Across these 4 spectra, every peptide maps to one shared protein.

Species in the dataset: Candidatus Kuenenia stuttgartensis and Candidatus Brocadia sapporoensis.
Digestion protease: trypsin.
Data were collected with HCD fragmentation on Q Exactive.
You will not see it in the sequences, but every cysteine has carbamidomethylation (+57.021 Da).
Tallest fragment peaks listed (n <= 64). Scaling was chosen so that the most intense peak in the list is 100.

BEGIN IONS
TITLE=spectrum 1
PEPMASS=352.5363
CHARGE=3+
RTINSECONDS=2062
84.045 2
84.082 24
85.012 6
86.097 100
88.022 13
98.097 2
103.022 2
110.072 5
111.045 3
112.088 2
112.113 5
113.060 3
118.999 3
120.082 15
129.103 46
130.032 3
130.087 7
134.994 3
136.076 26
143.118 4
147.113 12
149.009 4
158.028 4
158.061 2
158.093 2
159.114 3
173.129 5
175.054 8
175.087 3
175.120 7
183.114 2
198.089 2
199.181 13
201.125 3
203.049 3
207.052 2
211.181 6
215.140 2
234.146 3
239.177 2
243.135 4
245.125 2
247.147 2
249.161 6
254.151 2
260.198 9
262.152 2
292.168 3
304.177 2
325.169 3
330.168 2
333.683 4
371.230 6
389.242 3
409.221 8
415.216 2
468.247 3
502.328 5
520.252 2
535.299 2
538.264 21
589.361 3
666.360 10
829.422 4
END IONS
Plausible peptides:
- LIYKEFSR (prob. 0.99)
Peaks accounted for:
* 84.05 = imm. E-H2O
* 84.08 = imm. K-NH3
* 86.10 = imm. L/I
* 112.09 = imm. R-NH3
* 120.08 = imm. F
* 136.08 = imm. Y
* 158.09 = y1-NH3
* 175.12 = y1
* 199.18 = a2
* 245.13 = y2-NH3
* 262.15 = y2
* 292.17 = int(YK)
* 325.17 = y5-NH3^2
* 333.68 = y5^2
* 409.22 = y3
* 415.22 = y6^2
* 520.25 = y4-H2O
* 538.26 = y4
* 666.36 = y5
* 829.42 = y6

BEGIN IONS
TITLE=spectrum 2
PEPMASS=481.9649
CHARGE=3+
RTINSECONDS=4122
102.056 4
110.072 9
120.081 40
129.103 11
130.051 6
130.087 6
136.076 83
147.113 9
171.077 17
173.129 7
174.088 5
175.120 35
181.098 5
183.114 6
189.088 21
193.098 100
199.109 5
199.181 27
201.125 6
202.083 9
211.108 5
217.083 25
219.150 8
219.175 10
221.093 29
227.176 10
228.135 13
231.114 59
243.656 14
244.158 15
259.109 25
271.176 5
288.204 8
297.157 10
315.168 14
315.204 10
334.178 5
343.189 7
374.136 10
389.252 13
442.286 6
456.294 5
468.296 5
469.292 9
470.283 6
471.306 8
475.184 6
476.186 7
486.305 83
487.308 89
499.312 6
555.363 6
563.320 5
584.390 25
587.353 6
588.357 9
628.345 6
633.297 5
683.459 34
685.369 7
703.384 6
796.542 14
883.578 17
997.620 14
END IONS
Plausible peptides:
- GYLLNSLVLRPAK (prob. 0.99)
Peaks accounted for:
* 129.10 = y1-H2O
* 130.09 = y1-NH3
* 136.08 = imm. Y
* 147.11 = y1
* 193.10 = a2
* 201.13 = y2-NH3
* 221.09 = b2
* 297.16 = int(LNS-H2O)
* 315.17 = int(LNS)
* 315.20 = y3
* 334.18 = b3
* 471.31 = y4
* 499.31 = y9^2
* 584.39 = y5
* 683.46 = y6
* 796.54 = y7
* 883.58 = y8
* 997.62 = y9

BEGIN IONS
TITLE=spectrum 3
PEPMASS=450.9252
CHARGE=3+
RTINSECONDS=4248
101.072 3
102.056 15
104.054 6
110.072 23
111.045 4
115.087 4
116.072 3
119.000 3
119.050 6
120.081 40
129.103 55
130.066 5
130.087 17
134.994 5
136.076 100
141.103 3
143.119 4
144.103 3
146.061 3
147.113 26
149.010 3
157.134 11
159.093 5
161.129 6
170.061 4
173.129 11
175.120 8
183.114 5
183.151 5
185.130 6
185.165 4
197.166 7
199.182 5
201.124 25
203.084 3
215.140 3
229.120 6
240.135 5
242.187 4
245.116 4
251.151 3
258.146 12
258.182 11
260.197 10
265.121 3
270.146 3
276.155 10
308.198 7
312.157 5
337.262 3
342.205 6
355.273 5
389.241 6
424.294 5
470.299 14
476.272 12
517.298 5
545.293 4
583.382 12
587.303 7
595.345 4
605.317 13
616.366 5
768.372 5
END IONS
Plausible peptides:
- KLLDIYESLEK (prob. 0.99)
Peaks accounted for:
* 102.06 = imm. E
* 129.10 = y1-H2O
* 130.07 = y2-NH3^2
* 130.09 = y1-NH3
* 136.08 = imm. Y
* 147.11 = y1
* 242.19 = b2
* 258.15 = y2-H2O
* 276.16 = y2
* 337.26 = b3-H2O
* 342.21 = int(LLD)
* 355.27 = b3
* 389.24 = y3
* 470.30 = b4
* 476.27 = y4
* 583.38 = b5
* 587.30 = y5-H2O
* 605.32 = y5
* 768.37 = y6

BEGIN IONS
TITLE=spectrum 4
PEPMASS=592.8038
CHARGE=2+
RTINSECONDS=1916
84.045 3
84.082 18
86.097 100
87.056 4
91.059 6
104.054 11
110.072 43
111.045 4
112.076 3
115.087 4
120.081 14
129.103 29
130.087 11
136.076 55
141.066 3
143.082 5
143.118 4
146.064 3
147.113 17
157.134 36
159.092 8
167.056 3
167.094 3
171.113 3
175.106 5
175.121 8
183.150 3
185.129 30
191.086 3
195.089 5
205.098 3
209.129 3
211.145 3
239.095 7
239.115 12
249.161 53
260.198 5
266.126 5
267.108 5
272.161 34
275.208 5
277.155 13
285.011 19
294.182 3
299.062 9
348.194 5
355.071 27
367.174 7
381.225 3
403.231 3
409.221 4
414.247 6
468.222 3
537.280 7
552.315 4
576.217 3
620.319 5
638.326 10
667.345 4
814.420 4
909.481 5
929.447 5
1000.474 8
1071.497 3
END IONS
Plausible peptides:
- LAADFDNYKK (prob. 0.99)
Peaks accounted for:
* 84.08 = imm. K-NH3
* 86.10 = imm. L/I
* 87.06 = imm. N
* 115.09 = int(AA-CO)
* 120.08 = imm. F
* 129.10 = y1-H2O
* 130.09 = y1-NH3
* 136.08 = imm. Y
* 143.08 = int(AA)
* 147.11 = y1
* 157.13 = a2
* 185.13 = b2
* 275.21 = y2
* 552.32 = y4
* 667.35 = y5
* 814.42 = y6
* 929.45 = y7
* 1000.47 = y8
* 1071.50 = y9

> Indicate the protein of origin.
Protein GrpE (Hsp70, Q1Q6N5, Kuenenia stuttgartiensis).

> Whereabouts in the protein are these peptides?
LAADFDNYKK (93-102), KLLDIYESLEK (122-132), LIYKEFSR (151-158), GYLLNSLVLRPAK (203-215).

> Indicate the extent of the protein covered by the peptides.
42 of 227 residues; coverage 19%.